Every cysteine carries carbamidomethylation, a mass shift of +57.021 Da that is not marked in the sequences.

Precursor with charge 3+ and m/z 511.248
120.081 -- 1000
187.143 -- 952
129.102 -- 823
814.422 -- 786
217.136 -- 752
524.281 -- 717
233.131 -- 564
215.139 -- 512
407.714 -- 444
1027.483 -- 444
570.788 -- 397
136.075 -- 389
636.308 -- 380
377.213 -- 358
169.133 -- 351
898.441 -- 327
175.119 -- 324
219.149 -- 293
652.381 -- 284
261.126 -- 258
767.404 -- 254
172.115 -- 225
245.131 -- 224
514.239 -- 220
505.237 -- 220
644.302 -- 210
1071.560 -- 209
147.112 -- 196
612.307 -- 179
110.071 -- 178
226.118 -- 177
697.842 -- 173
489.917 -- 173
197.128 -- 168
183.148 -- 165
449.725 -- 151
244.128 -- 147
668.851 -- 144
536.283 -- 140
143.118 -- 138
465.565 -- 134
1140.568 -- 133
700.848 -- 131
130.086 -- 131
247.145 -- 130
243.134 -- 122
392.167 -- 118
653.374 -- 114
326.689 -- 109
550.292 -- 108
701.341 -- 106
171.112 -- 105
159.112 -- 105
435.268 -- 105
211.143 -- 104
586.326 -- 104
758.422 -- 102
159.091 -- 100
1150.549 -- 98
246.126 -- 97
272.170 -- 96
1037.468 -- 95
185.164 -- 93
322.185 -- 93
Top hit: MLM[Oxidation]IEMDKFTTR
Conf.: 0.80
Lower-ranked matches: M[Oxidation]LMIEMDKFTTR - 0.20
Same sequence; the site is what is uncertain.
Species: Nasonia vitripennis | Precursor neutral mass: 1530.722 Da
Fragment matches (first sequence):
mz,ion
120.081,F immonium
175.119,y1
217.136,a2
245.131,b2
326.689,y5^2
377.213,y3
392.167,b3
449.725,y7^2
489.917,prec-CH4SO^3
524.281,y4
570.788,y9^2
612.307,y10-CH4SO^2
644.302,y10^2
652.381,y5
668.851,y11-CH4SO^2
700.848,y11^2
767.404,y6
898.441,y7
1027.483,y8
1140.568,y9

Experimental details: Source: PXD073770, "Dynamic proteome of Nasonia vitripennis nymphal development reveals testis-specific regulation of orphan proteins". The sample material stems from Nasonia vitripennis. Proteolysis: trypsin. Spectra from Q Exactive HF.